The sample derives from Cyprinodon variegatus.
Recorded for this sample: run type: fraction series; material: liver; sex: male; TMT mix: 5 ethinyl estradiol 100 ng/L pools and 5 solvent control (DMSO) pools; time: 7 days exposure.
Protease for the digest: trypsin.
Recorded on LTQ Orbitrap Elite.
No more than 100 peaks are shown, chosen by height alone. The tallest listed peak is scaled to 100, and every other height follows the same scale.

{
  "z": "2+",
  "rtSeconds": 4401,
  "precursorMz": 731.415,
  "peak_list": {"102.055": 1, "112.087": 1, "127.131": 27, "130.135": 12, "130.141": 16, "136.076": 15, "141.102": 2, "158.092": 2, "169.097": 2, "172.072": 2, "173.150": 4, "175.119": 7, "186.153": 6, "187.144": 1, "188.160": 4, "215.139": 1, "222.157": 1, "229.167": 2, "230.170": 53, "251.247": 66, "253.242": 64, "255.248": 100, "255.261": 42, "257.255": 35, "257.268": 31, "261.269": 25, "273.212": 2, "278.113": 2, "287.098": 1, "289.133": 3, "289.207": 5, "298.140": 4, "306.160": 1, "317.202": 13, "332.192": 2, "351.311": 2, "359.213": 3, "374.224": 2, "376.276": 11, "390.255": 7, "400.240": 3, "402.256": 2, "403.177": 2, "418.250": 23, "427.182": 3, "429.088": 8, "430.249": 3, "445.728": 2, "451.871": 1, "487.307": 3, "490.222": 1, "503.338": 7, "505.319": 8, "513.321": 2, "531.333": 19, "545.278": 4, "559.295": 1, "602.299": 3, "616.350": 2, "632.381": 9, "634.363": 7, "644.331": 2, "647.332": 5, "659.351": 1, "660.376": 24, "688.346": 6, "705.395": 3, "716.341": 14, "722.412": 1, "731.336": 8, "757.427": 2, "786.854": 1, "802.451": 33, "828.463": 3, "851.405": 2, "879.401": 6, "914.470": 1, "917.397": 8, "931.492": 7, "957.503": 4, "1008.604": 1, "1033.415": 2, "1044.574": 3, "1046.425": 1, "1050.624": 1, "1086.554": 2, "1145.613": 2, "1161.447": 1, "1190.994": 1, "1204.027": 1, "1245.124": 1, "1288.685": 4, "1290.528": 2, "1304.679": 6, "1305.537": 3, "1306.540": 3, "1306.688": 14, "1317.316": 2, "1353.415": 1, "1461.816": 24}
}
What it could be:
1. [+229.1629]-STLEPAEEK[+229.1629] - 99%
Molecular formula: C58[13C]8H110N12[15N]2O22; Theoretical neutral mass: 1460.8128 Da; Explained intensity: 38%; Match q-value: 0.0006
Assignments:
- imm. E, 102.055
- reporter ion, 127.131
- reporter ion, 130.135
- reporter ion, 130.141
- cleaved tag, 230.170
- a1+, 289.207
- int. EPA, 298.140
- b1+, 317.202
- y1+, 376.276
- a2+, 390.255
- b2-H2O+, 400.240
- b2+, 418.250
- int. EPAE, 427.182
- y2-H2O+, 487.307
- a3+, 503.338
- y2+, 505.319
- b3-H2O+, 513.321
- b3+, 531.333
- y3-H2O+, 616.350
- a4+, 632.381
- y3+, 634.363
- b4+, 660.376
- y4+, 705.395
- precursor-H2O++, 722.412
- b5+, 757.427
- y5+, 802.451
- b6+, 828.463
- y6-NH3+, 914.470
- y6+, 931.492
- b7+, 957.503
- y7+, 1044.574
- b8+, 1086.554
- y8+, 1145.613
- precursor+, 1461.816